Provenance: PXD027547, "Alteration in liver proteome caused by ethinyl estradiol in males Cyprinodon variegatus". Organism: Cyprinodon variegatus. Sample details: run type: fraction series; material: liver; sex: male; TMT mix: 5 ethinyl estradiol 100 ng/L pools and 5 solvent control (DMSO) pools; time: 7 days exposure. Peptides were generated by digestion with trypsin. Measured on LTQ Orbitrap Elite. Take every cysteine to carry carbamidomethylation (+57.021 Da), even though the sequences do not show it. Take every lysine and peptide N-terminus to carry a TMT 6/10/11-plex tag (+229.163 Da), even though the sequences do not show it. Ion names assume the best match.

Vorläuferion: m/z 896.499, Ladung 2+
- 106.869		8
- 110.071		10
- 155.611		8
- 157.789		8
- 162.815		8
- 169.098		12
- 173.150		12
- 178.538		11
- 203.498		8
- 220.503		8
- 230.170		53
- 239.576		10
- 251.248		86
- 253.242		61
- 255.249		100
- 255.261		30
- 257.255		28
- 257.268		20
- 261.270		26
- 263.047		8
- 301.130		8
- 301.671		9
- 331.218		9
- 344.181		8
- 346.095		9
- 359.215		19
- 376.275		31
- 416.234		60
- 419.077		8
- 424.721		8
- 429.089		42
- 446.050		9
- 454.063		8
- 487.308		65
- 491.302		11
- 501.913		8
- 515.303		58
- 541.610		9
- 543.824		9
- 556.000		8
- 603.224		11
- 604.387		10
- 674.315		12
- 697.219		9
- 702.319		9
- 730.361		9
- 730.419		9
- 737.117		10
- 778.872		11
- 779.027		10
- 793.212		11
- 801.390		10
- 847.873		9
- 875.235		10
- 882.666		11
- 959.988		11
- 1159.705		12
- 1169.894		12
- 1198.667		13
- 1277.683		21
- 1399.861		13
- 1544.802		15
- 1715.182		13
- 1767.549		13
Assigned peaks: 376.275 [y1], 491.302 [y2], 604.387 [y3], 1277.683 [y9], 359.215 [b1], 416.234 [b2], 515.303 [b3], 331.218 [a1], 487.308 [a3], 674.315 [int(PALDNY)], 230.170 [whole tag]
Possible peptides:
  EGVPALDNYLDK (near certain, 99%)
Molecular formula: C75[13C]8H132N16[15N]2O25; Bond coverage: 6 of 11; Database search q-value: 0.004; Observed mass: 1790.983 Da; Order not shown by the fragments: P4-Y9